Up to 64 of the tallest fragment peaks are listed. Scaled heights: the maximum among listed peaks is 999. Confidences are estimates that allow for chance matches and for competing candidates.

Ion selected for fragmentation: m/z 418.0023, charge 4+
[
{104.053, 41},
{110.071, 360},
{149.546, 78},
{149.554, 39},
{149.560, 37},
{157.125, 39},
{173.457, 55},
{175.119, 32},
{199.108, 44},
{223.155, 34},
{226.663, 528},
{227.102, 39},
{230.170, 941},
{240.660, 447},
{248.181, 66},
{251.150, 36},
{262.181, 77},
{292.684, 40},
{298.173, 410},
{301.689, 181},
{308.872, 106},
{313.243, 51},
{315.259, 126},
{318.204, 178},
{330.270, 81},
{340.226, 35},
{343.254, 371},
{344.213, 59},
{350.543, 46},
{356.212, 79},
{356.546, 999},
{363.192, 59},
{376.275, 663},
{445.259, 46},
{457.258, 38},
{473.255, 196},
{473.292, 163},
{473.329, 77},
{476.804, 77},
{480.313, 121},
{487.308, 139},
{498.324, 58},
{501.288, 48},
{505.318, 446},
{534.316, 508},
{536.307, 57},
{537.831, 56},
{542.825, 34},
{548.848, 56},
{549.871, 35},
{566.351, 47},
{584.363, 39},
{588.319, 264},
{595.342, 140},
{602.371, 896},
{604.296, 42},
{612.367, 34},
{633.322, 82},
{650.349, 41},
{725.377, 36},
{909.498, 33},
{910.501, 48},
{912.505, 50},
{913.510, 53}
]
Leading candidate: (tmt)-LHDK(tmt)DPEK(tmt) [0.99]
Chemical formula: C66[13C]12H128N15[15N]3O21; Calculated monoisotopic mass: 1667.9815 Da; Share of listed intensity explained: 74%; Bonds covered: 7 of 7; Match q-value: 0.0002; Taxon: Homo sapiens; Measured neutral mass: 1667.980 Da; Residues the ladder does not order: none
Assigned peaks: 356.55: b5+++; 230.17: tag ion; 602.37: y3; 376.28: y1; 534.32: b5++; 240.66: b2++; 505.32: y2; 298.17: b3++; 343.25: b1; 110.07: immonium H; 588.32: int. DK(tmt)D; 301.69: y3++; 318.20: b4+++; 473.29: int. DK(tmt); 595.34: b3; 487.31: y2-H2O; 315.26: a1; 480.31: b2; 476.80: b4++; 537.83: y5++; 199.11: int. PE-CO; 292.68: y3-H2O++; 584.36: y3-H2O; 227.10: int. PE; 725.38: int. HDK(tmt)D

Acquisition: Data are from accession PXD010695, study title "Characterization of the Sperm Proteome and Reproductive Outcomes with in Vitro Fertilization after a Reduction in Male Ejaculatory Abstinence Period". Material from Homo sapiens was analysed. Sample details: material: sperm from semen; clinical group: normal. For digestion, trypsin was used. Spectra from Orbitrap Fusion, fragmentation method HCD.